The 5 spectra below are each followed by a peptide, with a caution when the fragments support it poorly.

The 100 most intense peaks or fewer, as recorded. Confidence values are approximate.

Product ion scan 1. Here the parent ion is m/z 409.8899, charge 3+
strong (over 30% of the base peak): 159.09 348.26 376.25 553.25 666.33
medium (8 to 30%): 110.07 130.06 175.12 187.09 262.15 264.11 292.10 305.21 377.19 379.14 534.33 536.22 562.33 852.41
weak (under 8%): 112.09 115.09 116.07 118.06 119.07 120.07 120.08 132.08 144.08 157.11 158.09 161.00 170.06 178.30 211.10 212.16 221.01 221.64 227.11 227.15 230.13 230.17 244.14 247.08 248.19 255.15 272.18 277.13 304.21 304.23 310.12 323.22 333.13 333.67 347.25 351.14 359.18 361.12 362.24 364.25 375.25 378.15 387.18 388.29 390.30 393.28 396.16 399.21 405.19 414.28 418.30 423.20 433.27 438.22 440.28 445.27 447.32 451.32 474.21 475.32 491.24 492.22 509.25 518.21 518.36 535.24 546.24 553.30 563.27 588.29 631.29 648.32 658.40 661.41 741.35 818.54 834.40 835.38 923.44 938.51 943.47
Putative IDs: {"[+304.2071]-AWLD[-18.0106]GHSR": "fair", "[+304.2071]-AWLDGHS[-18.0106]R": "speculative"}
Localization is not certain.
Peak assignments, taking the likeliest candidate: b_1+ 376.25 | Imm-W 159.09 | y_5+ 553.25 | y_6+ 666.33 | a_1+ 348.26 | cleaved tag 305.21 | Imm-H 110.07 | a_2+ 534.33 | y_2+ 262.15 | internal D[-18.0106]GH 292.10 | y_1+ 175.12 | b_2+ 562.33 | y_5-NH3+ 536.22 | y_7+ 852.41 | internal D[-18.0106]GHS 379.14 | y_7-NH3+ 835.38 | y_1-NH3+ 158.09 | y_5-H2O+ 535.24 | internal LD[-18.0106]GH 405.19 | y_5++ 277.13 | y_6-H2O+ 648.32 | y_6++ 333.67 | y_3+ 399.21 | Imm-R-NH3 112.09 | y_2-H2O+ 244.14 | y_1-H2O+ 157.11 | y_4-H2O+ 438.22 | y_7-H2O+ 834.40

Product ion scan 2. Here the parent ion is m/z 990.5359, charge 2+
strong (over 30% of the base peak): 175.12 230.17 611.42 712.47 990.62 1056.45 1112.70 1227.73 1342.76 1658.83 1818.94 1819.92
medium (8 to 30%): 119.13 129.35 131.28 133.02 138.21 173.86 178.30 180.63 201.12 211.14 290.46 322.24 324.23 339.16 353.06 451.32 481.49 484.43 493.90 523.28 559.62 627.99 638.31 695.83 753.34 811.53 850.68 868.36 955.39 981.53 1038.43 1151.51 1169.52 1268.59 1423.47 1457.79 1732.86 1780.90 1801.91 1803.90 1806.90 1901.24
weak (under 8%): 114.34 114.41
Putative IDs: {"[+304.2071]-W[+31.9898]DDDSTIVTPIILR": "good"}
Molecular formula: C82[13C]7H143N19[15N]2O29
Theoretical neutral mass: 1979.0536 Da
Order taken from the database: P10-L13
Peak assignments: y_10+ 1112.70 | y_11+ 1227.73 | y_1+ 175.12 | y_5+ 611.42 | y_12+ 1342.76 | b_6+ 1056.45 | y_6+ 712.47 | b_4+ 868.36 | parent-H2O++ 981.53 | y_13+ 1457.79 | b_3+ 753.34 | b_7+ 1169.52 | b_2+ 638.31 | y_7+ 811.53 | internal PI 211.14 | b_5+ 955.39 | b_8+ 1268.59 | b_1+ 523.28 | b_7-H2O+ 1151.51 | internal PII 324.23 | b_6-H2O+ 1038.43 | internal VT 201.12

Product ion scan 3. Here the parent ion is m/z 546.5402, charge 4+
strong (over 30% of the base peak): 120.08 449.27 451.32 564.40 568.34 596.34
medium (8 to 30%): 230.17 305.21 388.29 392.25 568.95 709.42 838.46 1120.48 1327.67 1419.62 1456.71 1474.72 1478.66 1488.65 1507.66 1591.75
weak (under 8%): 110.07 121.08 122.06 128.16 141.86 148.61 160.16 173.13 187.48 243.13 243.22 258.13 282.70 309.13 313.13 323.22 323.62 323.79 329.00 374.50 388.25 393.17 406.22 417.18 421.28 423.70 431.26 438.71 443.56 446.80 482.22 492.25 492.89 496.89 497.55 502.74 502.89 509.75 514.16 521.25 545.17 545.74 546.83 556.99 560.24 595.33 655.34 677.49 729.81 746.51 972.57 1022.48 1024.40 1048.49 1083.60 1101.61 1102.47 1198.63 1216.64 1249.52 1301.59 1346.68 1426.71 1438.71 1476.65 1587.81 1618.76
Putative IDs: {"[+304.2071]-SGFIEEDELGSILK[+304.2071] with a calcium ion in place of two protons (+37.947 Da) (unlocalised)": "good"}
Peak assignments: y_1+ 451.32 | b_3+ 596.34 | b_2+ 449.27 | y_2+ 564.40 | Imm-F 120.08 | a_3+ 568.34 | b_7+ 1120.48 | y_10-H2O+ 1456.71 | cleaved tag 305.21 | b_4+ 709.42 | b_10+ 1419.62 | y_10+ 1474.72 | b_11-H2O+ 1488.65 | b_1+ 392.25 | b_5+ 838.46 | y_9-H2O+ 1327.67 | y_8+ 1216.64 | b_8+ 1249.52 | y_11+ 1587.81 | y_4-H2O+ 746.51 | Imm-F isotope 121.08 | y_8-H2O+ 1198.63 | b_2-H2O+ 431.26 | a_2+ 421.28 | b_7-H2O+ 1102.47 | y_3+ 677.49 | y_2++ 282.70 | internal IE 243.13

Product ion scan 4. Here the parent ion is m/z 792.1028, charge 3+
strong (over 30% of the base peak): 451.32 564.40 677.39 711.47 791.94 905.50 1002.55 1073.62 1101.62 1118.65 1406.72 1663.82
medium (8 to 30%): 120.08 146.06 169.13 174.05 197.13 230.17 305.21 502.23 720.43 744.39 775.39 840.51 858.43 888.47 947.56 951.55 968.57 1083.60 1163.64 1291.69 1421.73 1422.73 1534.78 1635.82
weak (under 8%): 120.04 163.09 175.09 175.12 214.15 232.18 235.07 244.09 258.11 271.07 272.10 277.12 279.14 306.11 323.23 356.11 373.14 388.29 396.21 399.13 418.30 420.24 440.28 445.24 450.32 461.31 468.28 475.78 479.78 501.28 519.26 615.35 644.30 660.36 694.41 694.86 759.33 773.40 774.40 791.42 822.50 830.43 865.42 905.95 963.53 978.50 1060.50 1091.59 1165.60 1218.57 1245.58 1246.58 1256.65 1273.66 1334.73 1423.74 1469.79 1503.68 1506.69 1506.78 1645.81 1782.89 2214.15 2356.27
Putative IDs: {"[+304.2071]-RTDDIPVW[+3.9949]DQEFLK[+304.2071]": "good"}
Molecular formula: C95[13C]14H170N22[15N]4O32
Theoretical neutral mass: 2373.2826 Da
Order taken from the database: T2-D3, D4-I5
Peak assignments: y_1+ 451.32 | b_9+ 1406.72 | y_2+ 564.40 | y_3+ 711.47 | b_5+ 905.50 | a_7+ 1073.62 | b_6+ 1002.55 | b_3+ 677.39 | b_7+ 1101.62 | b_11+ 1663.82 | y_4+ 840.51 | b_10+ 1534.78 | b_4-NH3+ 775.39 | b_8+ 1291.69 | b_5-NH3+ 888.47 | y_5-NH3+ 951.55 | cleaved tag 305.21 | y_5+ 968.57 | y_6+ 1083.60 | internal PV-CO 169.13 | Imm-F 120.08 | internal PV 197.13 | internal PVW[+3.9949]D 502.23 | a_11+ 1635.82 | a_10+ 1506.78 | y_4-H2O+ 822.50 | b_12++ 905.95 | internal DQ 244.09 | b_1+ 461.31 | internal DQE 373.14 | internal PVW[+3.9949]DQE 759.33 | y_7+ 1273.66 | internal QE 258.11 | internal W[+3.9949]D 306.11 | y_5-H2O++ 475.78 | b_11-H2O+ 1645.81 | y_9+ 1469.79 | internal EF 277.12 | b_3-NH3+ 660.36 | y_7-NH3+ 1256.65 | b_9-H2O++ 694.86

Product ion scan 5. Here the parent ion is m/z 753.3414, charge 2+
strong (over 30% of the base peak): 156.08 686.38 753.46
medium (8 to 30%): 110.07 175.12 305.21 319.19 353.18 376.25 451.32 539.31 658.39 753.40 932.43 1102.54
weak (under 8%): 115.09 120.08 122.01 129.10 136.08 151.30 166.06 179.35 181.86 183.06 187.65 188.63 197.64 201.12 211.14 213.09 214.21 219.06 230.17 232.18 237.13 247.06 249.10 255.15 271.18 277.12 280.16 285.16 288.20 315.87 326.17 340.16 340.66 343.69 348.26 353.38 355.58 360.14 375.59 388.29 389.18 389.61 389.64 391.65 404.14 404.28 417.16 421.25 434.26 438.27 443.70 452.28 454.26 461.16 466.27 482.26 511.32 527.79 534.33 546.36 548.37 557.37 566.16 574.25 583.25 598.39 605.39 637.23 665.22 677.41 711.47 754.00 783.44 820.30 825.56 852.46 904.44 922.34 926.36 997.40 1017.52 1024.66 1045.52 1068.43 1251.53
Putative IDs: {"[+304.2071]-AYFPC[+45.9877]IGC[+45.9877]VH": "good"}
Peak assignments: y_1+ 156.08 | b_3+ 686.38 | Imm-H 110.07 | b_2+ 539.31 | b_5+ 932.43 | b_1+ 376.25 | b_7+ 1102.54 | a_3+ 658.39 | cleaved tag 305.21 | y_2+ 255.15 | y_7+ 820.30 | Imm-F 120.08 | y_4+ 461.16 | internal PC[+45.9877]IG 417.16 | internal PC[+45.9877] 247.06 | a_2+ 511.32 | a_1+ 348.26 | b_8+ 1251.53 | a_5+ 904.44 | a_6+ 1017.52 | b_4+ 783.44 | internal PC[+45.9877]IGC[+45.9877] 566.16 | internal PC[+45.9877]I 360.14 | y_5+ 574.25 | b_6+ 1045.52 | internal PC[+45.9877]-CO 219.06 | y_2-H2O+ 237.13 | y_3+ 404.14 | internal PC[+45.9877]IGC[+45.9877]V 665.22 | Imm-Y 136.08

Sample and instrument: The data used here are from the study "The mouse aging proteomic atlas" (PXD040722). Sample species: Mus musculus. Enzymatic digestion was performed using trypsin. Data were collected on Orbitrap Fusion Lumos.